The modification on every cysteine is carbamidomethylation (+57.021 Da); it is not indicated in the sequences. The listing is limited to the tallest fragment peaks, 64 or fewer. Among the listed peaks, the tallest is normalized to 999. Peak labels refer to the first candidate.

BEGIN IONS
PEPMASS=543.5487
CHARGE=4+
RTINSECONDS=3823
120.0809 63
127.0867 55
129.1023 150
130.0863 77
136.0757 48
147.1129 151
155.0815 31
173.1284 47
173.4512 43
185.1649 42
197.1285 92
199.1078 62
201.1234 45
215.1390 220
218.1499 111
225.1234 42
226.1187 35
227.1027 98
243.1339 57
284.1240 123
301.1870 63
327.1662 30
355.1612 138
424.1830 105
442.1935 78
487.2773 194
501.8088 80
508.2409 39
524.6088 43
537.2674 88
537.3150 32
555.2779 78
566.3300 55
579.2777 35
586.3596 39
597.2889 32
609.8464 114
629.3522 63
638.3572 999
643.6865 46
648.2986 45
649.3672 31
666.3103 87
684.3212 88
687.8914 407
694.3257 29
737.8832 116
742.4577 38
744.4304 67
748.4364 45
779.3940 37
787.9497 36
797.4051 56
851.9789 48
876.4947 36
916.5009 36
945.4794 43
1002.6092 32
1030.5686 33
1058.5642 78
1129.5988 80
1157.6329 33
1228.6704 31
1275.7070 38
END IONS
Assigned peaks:
- 147.11: y1 +K
- 218.15: y2 +A
- 586.36: y6
- 742.46: y7 +R
- 1002.61: y9 +FI
- 501.81: y9^2+
- 566.33: y10^2+ +E
- 609.85: y11^2+ +S
- 1275.71: y12 +G
- 638.36: y12^2+
- 687.89: y13^2+ +V
- 744.43: y14^2+ +L
- 787.95: y15^2+ +S
- 851.98: y17^2+ +GA
- 916.50: y18^2+ +E
- 643.69: y19^3+ +P
- 243.13: b2 +EL
- 597.29: b6
- 684.32: b7 +S
- 797.41: b8 +L
- 129.10: y1-H2O
- 130.09: y1-NH3
- 201.12: y2-NH3
- 629.35: y12-H2O^2+
- 225.12: b2-H2O
- 508.24: b5-H2O
- 579.28: b6-H2O
- 666.31: b7-H2O
- 779.39: b8-H2O
- 215.14: a2
- 199.11: int(PE-CO)
- 227.10: int(PE)
- 284.12: int(PEG)
- 355.16: int(PEGA)
- 442.19: int(PEGAS)
- 555.28: int(PEGASL)
- 120.08: immonium F
Best match: ELPEGASLVGSEFIRPSALAK
Confidence: 0.99
Alternative assignments: nothing close
Mods: none; Molecular formula: C97H159N25O31; Explained intensity: 72%; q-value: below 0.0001; Source protein: Aldehyde oxidoreductase (SMUL_2101, A0AA86AMD8); Residues: 168-188; Species: Sulfurospirillum multivorans; Observed mass: 2170.166 Da; Order not shown by the fragments: E1-L2, G5-A6, F13-I14, P16-L19

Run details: Organisms in this study: Sulfurospirillum multivorans and Sulfurospirillum cavolei NBRC 109482. Sample details: material: cells; extract: crude extract, short SDS gel cleanup. The digesting enzyme was trypsin. Data were collected with HCD fragmentation on Orbitrap Fusion.